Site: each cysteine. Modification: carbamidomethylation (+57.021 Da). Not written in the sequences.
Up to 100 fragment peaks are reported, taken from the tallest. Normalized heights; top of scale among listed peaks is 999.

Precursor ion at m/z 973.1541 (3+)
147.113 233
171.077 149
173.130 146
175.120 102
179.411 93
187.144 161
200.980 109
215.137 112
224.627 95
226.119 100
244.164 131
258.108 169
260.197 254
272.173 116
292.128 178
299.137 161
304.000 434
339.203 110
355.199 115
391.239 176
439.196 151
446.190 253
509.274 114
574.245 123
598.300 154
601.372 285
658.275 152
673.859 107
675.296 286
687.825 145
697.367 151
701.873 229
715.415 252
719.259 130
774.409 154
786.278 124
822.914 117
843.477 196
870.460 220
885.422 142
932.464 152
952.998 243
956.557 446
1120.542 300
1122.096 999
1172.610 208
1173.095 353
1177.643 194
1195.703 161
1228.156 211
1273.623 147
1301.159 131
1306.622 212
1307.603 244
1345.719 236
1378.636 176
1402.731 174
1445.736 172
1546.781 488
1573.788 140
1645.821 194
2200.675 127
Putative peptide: STQEQTPQICVVGSGPAGFYTAQHLLK [very likely, 90%]
PTMs: only the fixed ones
Calculated monoisotopic mass: 2916.4440 Da
Explained intensity: 43%
Protein: NADPH:adrenodoxin oxidoreductase, mitochondrial (FDXR, P08165)
Location: 33-59
Organism: Bos taurus
Cleavage: one end was not made by the enzyme
Annotation: 1122.096 y21++ | 1546.781 y15 | 675.296 b6 | 260.197 y2 | 446.190 b4 | 952.998 y18++ | 1345.719 y12 | 147.113 y1 | 701.873 y13++ | 1172.610 y22++ | 1177.643 y10 | 1402.731 y13 | 299.137 b3-H2O | 187.144 y3++ | 598.300 internal PQICV | 658.275 b6-NH3 | 439.196 internal AGFY | 697.367 internal PQICVV | 171.077 b2-H2O | 1301.159 y24++ | 574.245 b5 | 339.203 internal PQI | 226.119 internal GPA

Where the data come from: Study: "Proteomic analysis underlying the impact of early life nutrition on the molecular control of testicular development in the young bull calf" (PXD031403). Origin (species): Bos taurus. The proteins underwent trypsin digestion. Acquired on Q Exactive with HCD.